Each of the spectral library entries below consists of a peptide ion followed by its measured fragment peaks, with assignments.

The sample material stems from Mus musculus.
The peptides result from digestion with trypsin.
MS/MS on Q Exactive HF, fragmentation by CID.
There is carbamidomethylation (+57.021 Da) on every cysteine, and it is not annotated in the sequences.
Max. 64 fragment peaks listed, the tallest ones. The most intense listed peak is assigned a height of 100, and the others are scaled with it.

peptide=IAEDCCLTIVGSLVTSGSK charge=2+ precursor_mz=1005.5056
BEGIN PEAKS
m/z=291.165, rel=1, assignment=y3
m/z=378.191, rel=1, assignment=y4
m/z=479.245, rel=4, assignment=y5
m/z=570.296, rel=1
m/z=578.316, rel=4, assignment=y6
m/z=589.232, rel=3, assignment=b5
m/z=619.280, rel=1
m/z=636.178, rel=1
m/z=658.247, rel=1
m/z=667.342, rel=4
m/z=677.308, rel=1
m/z=683.373, rel=3
m/z=691.404, rel=2, assignment=y7
m/z=747.344, rel=2
m/z=749.259, rel=5, assignment=b6
m/z=754.419, rel=3
m/z=778.431, rel=3, assignment=y8
m/z=808.433, rel=1
m/z=834.348, rel=2, assignment=a7
m/z=835.449, rel=24, assignment=y9
m/z=854.377, rel=2
m/z=862.345, rel=4, assignment=b7
m/z=862.389, rel=1
m/z=883.457, rel=2
m/z=924.459, rel=6
m/z=934.518, rel=14, assignment=y10
m/z=934.547, rel=1
m/z=945.382, rel=2, assignment=b8-H2O
m/z=957.476, rel=10
m/z=963.393, rel=3, assignment=b8
m/z=1011.431, rel=2
m/z=1031.483, rel=1
m/z=1047.603, rel=6, assignment=y11
m/z=1052.520, rel=1
m/z=1058.472, rel=3, assignment=b9-H2O
m/z=1068.527, rel=2
m/z=1076.476, rel=6, assignment=b9
m/z=1085.537, rel=2
m/z=1125.519, rel=1
m/z=1148.660, rel=6, assignment=y12
m/z=1156.576, rel=2
m/z=1175.538, rel=5, assignment=b10
m/z=1253.557, rel=1
m/z=1325.599, rel=2
m/z=1705.861, rel=7
m/z=1746.859, rel=4
m/z=1765.938, rel=2
m/z=1825.877, rel=3, assignment=y17
m/z=1991.989, rel=7
m/z=2009.989, rel=100, assignment=precursor
m/z=2012.888, rel=1
m/z=2015.020, rel=6
END PEAKS
Reliability: 0.99

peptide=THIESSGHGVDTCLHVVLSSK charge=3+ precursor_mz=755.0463
BEGIN PEAKS
m/z=239.114, rel=6, assignment=b2
m/z=352.199, rel=6, assignment=b3
m/z=434.256, rel=7, assignment=y4
m/z=481.246, rel=5, assignment=b4
m/z=484.712, rel=2
m/z=504.241, rel=2
m/z=527.203, rel=2
m/z=533.333, rel=4, assignment=y5
m/z=560.756, rel=7, assignment=b11^2
m/z=568.274, rel=2, assignment=b5
m/z=572.309, rel=2, assignment=y10^2
m/z=601.834, rel=2
m/z=610.958, rel=3
m/z=611.289, rel=8
m/z=612.313, rel=2
m/z=626.781, rel=2
m/z=629.828, rel=2, assignment=y11^2
m/z=630.344, rel=2
m/z=632.404, rel=4, assignment=y6
m/z=633.788, rel=3
m/z=638.294, rel=2
m/z=646.293, rel=2
m/z=646.309, rel=2
m/z=663.958, rel=3
m/z=669.276, rel=2
m/z=683.371, rel=4
m/z=690.372, rel=2
m/z=691.295, rel=2, assignment=b13^2
m/z=693.311, rel=2
m/z=723.348, rel=2
m/z=733.840, rel=2
m/z=745.383, rel=4
m/z=745.860, rel=2
m/z=752.845, rel=2
m/z=757.361, rel=2
m/z=804.355, rel=3
m/z=818.421, rel=2
m/z=824.462, rel=9
m/z=844.420, rel=2
m/z=848.427, rel=2, assignment=y16^2
m/z=866.397, rel=5
m/z=872.070, rel=2
m/z=887.426, rel=2
m/z=892.959, rel=3
m/z=893.435, rel=3
m/z=915.951, rel=3
m/z=938.545, rel=3
m/z=940.459, rel=2
m/z=947.455, rel=2, assignment=y18-H2O^2
m/z=947.959, rel=3, assignment=y18-NH3^2
m/z=990.521, rel=2
m/z=1013.538, rel=2
m/z=1363.577, rel=3, assignment=b13-H2O
m/z=1489.799, rel=4
m/z=1507.829, rel=60
m/z=1511.620, rel=7
m/z=1631.726, rel=6, assignment=b15
m/z=1911.930, rel=14, assignment=y18
m/z=1942.956, rel=4, assignment=b18
m/z=2012.944, rel=5
m/z=2025.007, rel=16, assignment=y19
m/z=2162.072, rel=10, assignment=y20
m/z=2245.091, rel=6
m/z=2263.110, rel=100, assignment=precursor
END PEAKS
Reliability: 0.99